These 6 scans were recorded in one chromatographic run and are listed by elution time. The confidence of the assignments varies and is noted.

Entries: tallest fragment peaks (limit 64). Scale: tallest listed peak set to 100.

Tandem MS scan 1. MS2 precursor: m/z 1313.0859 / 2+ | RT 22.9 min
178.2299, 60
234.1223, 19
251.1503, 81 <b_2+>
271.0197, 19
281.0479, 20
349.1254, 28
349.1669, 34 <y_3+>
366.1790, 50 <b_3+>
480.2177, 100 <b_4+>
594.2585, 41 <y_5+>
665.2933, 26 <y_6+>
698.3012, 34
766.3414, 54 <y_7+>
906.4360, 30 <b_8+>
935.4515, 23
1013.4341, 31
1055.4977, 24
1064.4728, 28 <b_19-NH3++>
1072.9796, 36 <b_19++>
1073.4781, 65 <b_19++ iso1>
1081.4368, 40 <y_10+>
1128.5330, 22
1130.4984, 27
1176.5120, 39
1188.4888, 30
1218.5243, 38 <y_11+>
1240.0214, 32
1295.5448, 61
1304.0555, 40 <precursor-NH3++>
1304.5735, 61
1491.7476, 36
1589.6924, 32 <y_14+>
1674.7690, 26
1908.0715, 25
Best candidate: LHDNPLTDENKEHEADTANMSDK via the M+1 peak
P(correct): 0.90
Could also be: LHDN[Deamidated]PLTDENKEHEADTANMSDK (0.10)
Molecular formula: C106H166N32O44S | Observed mass: 2624.157 Da (M+1 peak)

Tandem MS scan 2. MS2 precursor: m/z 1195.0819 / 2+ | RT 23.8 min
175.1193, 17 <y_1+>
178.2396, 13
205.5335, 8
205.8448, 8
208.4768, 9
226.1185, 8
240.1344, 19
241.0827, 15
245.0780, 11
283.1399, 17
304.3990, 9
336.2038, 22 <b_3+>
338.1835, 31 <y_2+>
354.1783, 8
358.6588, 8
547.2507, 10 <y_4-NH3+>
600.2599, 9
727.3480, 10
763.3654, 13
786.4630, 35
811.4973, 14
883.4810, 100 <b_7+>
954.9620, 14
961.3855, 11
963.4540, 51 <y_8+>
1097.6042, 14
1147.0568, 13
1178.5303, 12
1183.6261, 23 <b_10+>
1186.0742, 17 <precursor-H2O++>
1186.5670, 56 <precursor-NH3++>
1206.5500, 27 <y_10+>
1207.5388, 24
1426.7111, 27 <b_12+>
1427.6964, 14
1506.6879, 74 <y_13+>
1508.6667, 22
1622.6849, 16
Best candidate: VVHLYRN[Deamidated]GKDQDAEQAPEYR
P(correct): 0.90
Molecular formula: C103H157N31O35 | Observed mass: 2388.149 Da

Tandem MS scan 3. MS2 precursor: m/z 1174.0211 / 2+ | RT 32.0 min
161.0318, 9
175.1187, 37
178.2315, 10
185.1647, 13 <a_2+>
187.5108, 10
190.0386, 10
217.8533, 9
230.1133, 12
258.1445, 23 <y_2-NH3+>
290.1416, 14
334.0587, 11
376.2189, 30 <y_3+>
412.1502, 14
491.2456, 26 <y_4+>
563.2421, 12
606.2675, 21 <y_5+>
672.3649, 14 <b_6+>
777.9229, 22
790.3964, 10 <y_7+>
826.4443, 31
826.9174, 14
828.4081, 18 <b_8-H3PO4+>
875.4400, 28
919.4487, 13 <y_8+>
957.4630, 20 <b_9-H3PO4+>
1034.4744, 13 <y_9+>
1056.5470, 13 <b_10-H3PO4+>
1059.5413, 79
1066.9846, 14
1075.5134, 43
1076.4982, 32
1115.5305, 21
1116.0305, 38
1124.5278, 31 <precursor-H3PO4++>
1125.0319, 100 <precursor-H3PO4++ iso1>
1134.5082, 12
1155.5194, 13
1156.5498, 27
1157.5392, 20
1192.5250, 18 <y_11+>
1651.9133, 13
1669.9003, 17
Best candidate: VITSDRSS[Phospho]EVGTDEALDDTQK via the M+1 peak
P(correct): 0.60
Could also be: VITSDRS[Phospho]SEVGTDEALDDTQK via the M+1 peak (0.30); VITS[Phospho]DRSSEVGTDEALDDTQK via the M+1 peak (0.05)
Observed mass: 2346.028 Da (M+1 peak)

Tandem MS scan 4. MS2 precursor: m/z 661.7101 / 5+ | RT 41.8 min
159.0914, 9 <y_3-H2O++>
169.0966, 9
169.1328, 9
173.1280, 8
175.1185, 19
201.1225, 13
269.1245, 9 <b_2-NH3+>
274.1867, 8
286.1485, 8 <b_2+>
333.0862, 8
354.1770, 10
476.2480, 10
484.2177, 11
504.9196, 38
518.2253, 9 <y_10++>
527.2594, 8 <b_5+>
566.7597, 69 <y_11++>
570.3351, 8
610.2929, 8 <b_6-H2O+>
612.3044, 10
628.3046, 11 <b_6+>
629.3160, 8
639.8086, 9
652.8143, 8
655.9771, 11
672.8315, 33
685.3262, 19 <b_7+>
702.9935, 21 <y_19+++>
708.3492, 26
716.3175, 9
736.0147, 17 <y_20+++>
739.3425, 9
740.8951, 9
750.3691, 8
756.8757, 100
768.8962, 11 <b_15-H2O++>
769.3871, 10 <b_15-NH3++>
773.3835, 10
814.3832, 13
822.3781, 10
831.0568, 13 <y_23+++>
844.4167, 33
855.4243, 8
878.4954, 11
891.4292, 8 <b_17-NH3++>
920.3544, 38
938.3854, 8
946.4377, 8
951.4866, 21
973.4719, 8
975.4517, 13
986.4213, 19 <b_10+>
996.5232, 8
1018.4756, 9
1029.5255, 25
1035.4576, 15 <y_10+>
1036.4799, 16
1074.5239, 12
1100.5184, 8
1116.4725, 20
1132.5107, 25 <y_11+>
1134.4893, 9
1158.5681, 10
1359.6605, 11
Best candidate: ERPGSTGEGDLVSLREN[Deamidated]DMKPPDNTDSASTK
P(correct): 0.65
Could also be: ERPGSTGEGDLVSLRENDMKPPDNTDSASTK via the M+1 peak (0.10)
Observed mass: 3303.514 Da

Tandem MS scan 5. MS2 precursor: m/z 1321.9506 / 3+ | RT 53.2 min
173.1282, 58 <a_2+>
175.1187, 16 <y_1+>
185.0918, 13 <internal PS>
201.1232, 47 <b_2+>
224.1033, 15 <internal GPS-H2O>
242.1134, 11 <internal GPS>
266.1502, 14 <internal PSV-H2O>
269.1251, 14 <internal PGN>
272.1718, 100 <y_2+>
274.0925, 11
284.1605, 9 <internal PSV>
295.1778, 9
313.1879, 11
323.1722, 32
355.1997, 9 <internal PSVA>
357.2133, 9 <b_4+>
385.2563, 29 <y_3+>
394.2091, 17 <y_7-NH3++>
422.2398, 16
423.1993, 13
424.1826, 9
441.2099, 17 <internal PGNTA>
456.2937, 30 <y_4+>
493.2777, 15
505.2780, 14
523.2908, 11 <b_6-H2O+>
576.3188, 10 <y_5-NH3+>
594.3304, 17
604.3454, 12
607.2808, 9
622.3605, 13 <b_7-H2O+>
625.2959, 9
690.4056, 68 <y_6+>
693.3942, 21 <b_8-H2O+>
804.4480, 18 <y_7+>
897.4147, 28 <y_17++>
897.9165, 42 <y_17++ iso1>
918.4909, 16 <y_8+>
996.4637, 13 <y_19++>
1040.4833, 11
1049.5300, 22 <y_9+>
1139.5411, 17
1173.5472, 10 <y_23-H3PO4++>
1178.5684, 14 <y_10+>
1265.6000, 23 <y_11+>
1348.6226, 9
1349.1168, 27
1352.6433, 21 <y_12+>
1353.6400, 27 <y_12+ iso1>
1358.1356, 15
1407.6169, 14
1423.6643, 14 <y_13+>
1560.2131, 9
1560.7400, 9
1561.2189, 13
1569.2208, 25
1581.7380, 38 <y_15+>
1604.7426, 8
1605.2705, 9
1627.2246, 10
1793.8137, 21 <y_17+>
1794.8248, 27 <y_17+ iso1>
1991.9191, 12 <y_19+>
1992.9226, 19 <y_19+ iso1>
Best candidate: TVVGPSVAPGNTAPSPSS[Phospho]PTSPTPDGTASSEMNNPHAIPR via the M+1 peak
P(correct): 0.40
Could also be: TVVGPSVAPGNTAPSPSSPTS[Phospho]PTPDGTASSEMNNPHAIPR via the M+1 peak (0.25); TVVGPSVAPGNTAPS[Phospho]PSSPTSPTPDGTASSEMNNPHAIPR via the M+1 peak (0.10)
Observed mass: 3962.830 Da (M+1 peak)

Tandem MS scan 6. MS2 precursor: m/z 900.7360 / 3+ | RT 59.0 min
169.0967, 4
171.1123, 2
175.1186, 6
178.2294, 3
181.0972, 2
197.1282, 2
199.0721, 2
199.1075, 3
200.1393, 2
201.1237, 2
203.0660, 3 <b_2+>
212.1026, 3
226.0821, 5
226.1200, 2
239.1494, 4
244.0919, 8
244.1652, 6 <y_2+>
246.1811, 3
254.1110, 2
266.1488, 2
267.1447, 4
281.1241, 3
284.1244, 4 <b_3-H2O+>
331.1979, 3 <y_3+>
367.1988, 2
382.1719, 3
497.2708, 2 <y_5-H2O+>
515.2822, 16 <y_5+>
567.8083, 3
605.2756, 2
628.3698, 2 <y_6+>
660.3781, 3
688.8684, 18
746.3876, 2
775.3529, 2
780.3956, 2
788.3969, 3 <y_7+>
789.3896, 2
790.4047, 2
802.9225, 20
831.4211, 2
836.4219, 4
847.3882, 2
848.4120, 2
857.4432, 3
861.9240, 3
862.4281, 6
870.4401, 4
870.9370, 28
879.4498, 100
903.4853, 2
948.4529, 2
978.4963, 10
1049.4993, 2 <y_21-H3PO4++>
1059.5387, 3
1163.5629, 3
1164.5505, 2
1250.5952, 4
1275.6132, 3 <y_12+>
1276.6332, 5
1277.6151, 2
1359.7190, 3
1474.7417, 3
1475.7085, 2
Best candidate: DSVDSGSTTPNS[Phospho]PVSESALC[Carbamidomethyl]IPSSPK via the M+1 peak
P(correct): 0.45
Could also be: DSVDSGSTT[Phospho]PNSPVSESALC[Carbamidomethyl]IPSSPK via the M+1 peak (0.20); DSVDSGS[Phospho]TTPNSPVSESALC[Carbamidomethyl]IPSSPK via the M+1 peak (0.10); DSVDSGST[Phospho]TPNSPVSESALC[Carbamidomethyl]IPSSPK via the M+1 peak (0.10)
Observed mass: 2699.186 Da (M+1 peak)

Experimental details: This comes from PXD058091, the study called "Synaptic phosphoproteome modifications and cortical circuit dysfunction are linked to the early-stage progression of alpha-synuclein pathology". The specimen is from Mus musculus. Conditions of this sample: strain: C57; material: sensorimotor cortex homogenate; treatment: alpha-synuclein preformed fibrils; time: 3 months post-injection; extract: phosphopeptide enrichment (PolyMAC). Protein digestion was performed with trypsin. Mass spectrometer: Orbitrap Fusion Lumos. Fragmentation method: HCD.